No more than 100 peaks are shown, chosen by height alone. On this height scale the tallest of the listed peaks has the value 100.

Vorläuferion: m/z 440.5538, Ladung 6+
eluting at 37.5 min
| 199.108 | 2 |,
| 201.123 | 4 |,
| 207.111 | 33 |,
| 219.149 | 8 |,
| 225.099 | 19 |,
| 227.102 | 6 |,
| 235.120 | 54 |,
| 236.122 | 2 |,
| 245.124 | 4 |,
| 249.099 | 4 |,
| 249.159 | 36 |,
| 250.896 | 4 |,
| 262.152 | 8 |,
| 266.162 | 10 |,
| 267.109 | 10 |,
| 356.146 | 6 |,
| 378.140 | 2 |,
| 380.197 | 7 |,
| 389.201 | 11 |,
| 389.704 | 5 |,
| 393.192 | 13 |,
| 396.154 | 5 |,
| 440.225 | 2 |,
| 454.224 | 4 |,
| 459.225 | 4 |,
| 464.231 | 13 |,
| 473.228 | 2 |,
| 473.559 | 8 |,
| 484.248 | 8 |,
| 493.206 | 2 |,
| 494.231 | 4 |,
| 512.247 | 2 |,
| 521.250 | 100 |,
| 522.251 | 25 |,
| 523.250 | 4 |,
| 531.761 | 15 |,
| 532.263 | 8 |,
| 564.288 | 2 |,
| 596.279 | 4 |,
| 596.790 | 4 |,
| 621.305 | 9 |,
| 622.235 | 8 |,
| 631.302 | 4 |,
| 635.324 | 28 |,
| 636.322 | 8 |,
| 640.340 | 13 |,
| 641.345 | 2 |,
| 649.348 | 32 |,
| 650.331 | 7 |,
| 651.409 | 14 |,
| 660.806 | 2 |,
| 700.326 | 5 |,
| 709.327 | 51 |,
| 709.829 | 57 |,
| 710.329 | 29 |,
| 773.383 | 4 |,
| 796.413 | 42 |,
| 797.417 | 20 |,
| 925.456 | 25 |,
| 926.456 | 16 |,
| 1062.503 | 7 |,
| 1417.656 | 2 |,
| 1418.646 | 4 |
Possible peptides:
1. AYIPHSLSSHKPEEHEFKGAMSR | 0.99
Formula: C116H176N34O35S
Error: +1.3 ppm
Explained intensity: 77%
Bond coverage: 12 of 22
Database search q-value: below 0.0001
Measured neutral mass: 2637.279 Da
Explained peaks: 521.250 [y5] | 709.829 [y12^2+ isotope] | 235.120 [int. PH] | 709.327 [y12^2+] | 796.413 [y7] | 207.111 [a2] | 649.348 [y6] | 710.329 [y12^2+ 2nd isotope] | 522.251 [y5 isotope] | 925.456 [y8] | 797.417 [y7 isotope] | 225.099 [int. HS] | 926.456 [y8 isotope] | 531.761 [y9^2+] | 393.192 [y3] | 464.231 [y4] | 266.162 [int. HK] | 267.109 [int. EH] | 262.152 [y2] | 532.263 [y9^2+ isotope] | 1062.503 [y9] | 227.102 [int. PE] | 356.146 [int. PEE] | 700.326 [y12-H2O^2+] | 396.154 [int. EEH] | 596.279 [y10^2+] | 249.099 [int. EH-H2O] | 245.124 [y2-NH3] | 523.250 [y5 2nd isotope] | 773.383 [y13^2+] | 454.224 [y8-H2O^2+] | 201.123 [int. SL] | 199.108 [int. PE-CO] | 1417.656 [y12] | 378.140 [int. EEH-H2O] | 493.206 [int. PEEH] | 440.225 [int. SSHK] | 473.228 [y12^3+] | 660.806 [y11^2+] | 236.122 [int. PH isotope] | 564.288 [b5-H2O]

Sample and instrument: Derived from Arabidopsis thaliana. The sample: strain: Col-0; material: roots; treatment: naphthyl acetic acid; dose: 5 µM; time: 3 days after treatment (17 days growth); medium: 0.3x Murashige and Skoog, 1% sucrose, liquid; extract: anti-GFP co-immunoprecipitation of crosslinked microsomes. Enzyme used for proteolysis: trypsin. MS used: Q Exactive.